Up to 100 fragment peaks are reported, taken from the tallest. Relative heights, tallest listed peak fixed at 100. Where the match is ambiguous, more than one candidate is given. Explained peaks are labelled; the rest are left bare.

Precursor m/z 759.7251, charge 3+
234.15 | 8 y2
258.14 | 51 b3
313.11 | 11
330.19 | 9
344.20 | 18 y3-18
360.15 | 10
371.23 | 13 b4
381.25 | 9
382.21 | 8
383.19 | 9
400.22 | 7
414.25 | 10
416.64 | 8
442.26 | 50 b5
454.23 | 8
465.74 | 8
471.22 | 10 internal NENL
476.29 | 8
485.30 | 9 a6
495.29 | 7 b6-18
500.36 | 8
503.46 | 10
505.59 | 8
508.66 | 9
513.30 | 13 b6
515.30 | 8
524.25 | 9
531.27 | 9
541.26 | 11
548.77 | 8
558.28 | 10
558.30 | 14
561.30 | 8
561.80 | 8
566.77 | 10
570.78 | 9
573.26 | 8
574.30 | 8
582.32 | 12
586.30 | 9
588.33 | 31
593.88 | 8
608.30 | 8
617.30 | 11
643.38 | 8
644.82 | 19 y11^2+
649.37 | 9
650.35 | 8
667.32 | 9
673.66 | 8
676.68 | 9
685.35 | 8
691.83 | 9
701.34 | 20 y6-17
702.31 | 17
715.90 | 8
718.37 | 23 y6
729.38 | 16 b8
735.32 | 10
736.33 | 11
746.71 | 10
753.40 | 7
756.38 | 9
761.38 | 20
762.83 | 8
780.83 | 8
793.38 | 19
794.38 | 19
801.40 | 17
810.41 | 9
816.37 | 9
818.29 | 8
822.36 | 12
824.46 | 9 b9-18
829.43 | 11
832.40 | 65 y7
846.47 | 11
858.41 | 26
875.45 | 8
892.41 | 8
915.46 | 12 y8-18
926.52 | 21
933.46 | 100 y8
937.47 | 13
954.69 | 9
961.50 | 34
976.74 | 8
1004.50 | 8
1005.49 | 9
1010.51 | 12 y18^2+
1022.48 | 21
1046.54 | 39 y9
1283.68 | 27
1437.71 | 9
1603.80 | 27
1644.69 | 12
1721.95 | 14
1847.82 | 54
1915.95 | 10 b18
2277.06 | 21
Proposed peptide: SGILAAESIFNQLTNENLQSK
Conf.: 99%
Modified residues: none
Molecular formula: C98H161N27O35
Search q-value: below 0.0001
Protein match: Electron transfer flavoprotein-ubiquinone oxidoreductase, mitochondrial (ETFDH, Q2KIG0)
Position in protein: 406-426
Taxon: Bos taurus
Neutral mass: 2276.153 Da

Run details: The sample was taken from Bos taurus. Protease used: trypsin. Acquired on timsTOF Pro.